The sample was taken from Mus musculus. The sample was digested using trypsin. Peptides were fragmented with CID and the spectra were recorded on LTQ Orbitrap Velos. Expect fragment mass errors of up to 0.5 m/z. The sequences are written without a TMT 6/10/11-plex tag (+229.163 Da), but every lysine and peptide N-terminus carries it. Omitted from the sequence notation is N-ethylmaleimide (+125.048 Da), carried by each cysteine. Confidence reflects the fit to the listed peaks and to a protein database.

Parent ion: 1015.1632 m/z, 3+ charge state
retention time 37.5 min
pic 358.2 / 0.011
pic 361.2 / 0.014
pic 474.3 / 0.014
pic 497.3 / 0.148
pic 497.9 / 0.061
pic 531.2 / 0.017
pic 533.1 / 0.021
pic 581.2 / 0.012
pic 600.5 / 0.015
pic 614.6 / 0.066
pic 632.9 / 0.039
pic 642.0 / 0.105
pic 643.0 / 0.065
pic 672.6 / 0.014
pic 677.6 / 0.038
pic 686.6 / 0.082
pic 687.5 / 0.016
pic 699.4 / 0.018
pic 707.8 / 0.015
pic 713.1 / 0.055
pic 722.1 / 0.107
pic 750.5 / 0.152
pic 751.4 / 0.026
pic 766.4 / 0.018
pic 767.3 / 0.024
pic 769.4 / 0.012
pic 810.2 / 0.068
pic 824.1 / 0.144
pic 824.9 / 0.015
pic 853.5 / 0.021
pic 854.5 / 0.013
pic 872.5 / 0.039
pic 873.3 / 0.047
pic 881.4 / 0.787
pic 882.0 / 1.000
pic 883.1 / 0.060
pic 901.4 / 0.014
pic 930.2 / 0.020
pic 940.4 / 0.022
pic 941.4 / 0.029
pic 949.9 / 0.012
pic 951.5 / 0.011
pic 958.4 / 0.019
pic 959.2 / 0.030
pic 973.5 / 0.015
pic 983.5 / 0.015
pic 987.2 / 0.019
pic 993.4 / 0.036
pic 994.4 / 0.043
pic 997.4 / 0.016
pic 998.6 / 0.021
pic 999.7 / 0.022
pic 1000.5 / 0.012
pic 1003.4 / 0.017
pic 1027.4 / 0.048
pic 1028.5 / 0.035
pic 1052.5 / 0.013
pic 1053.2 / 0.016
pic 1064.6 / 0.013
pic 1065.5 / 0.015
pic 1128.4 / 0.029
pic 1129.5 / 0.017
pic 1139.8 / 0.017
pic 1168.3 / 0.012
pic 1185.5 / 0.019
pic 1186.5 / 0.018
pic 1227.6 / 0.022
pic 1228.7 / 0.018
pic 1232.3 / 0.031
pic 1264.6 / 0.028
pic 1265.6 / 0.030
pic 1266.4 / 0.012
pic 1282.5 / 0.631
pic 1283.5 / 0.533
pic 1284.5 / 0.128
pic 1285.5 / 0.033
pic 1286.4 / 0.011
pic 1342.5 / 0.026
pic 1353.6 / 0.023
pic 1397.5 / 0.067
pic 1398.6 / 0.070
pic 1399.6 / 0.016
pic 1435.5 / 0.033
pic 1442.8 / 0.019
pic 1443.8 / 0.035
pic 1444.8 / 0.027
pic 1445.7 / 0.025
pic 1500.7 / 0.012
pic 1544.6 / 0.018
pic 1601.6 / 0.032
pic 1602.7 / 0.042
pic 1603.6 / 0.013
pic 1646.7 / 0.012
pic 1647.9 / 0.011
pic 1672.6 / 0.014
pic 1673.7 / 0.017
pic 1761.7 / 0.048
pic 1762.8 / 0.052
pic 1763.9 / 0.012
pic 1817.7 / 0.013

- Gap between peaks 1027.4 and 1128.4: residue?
  A difference of 101.0 is observed; it matches threonine (T), residue mass 101.0.

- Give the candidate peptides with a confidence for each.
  {"KQYDAYGSAGFDPGTSSSGQGYWR": "99%"}

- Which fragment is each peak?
  497.3  b4++
642.0  y12++
686.6  b8++
722.1  b9++
750.5  b10++
824.1  b11++
872.5  b12-H2O++
881.4  b12++
940.4  y8
993.4  b4
1027.4  y9
1028.5  y9 isotope
1128.4  y10
1129.5  y10 isotope
1227.6  b6
1228.7  b6 isotope
1282.5  y12
1283.5  y12 isotope
1353.6  b8-H2O
1397.5  y13
1398.6  y13 isotope
1544.6  y14
1601.6  y15
1672.6  y16
1673.7  y16 isotope
1761.7  b12
1762.8  b12 isotope